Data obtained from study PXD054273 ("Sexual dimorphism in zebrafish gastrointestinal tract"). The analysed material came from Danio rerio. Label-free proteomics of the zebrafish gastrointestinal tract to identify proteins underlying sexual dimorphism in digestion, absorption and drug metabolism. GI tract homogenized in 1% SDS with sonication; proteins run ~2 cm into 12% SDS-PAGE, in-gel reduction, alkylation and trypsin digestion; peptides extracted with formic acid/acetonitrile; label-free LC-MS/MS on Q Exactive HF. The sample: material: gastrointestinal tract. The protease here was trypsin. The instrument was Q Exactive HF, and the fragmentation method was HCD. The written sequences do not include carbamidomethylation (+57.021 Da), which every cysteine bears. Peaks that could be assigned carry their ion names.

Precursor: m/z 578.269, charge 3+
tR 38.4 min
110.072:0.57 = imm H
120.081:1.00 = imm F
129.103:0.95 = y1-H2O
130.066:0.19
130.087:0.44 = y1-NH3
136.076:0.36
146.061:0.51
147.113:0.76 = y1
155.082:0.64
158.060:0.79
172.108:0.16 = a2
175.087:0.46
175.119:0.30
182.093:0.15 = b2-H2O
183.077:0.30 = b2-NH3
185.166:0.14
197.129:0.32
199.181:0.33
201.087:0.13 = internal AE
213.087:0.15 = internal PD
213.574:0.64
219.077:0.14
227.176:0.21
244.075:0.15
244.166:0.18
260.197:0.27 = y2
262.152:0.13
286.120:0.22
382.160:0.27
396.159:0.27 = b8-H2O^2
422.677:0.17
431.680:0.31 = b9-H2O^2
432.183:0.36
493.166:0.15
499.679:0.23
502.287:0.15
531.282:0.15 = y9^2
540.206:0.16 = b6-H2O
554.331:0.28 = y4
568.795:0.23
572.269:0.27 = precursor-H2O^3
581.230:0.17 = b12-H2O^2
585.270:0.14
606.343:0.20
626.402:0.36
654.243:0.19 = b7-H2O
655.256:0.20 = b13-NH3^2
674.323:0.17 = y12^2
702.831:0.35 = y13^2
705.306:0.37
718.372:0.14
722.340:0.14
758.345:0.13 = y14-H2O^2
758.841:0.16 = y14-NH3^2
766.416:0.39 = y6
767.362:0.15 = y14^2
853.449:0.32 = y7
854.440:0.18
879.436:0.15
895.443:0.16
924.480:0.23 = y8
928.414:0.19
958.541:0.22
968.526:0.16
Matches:
#1 QAEGGDNHASPDFFIK	high
Bond coverage: 10 of 15
Protein: 4-aminobutyrate aminotransferase, mitochondrial isoform X1 (abat, A0AC58IH31)
Protein positions: 296-311
Protein's organism: Danio rerio
Observed mass: 1731.785 Da
Cleavage: one end was not made by the enzyme
Order not shown by the fragments: Q1-A2, G5-N7, P11-D12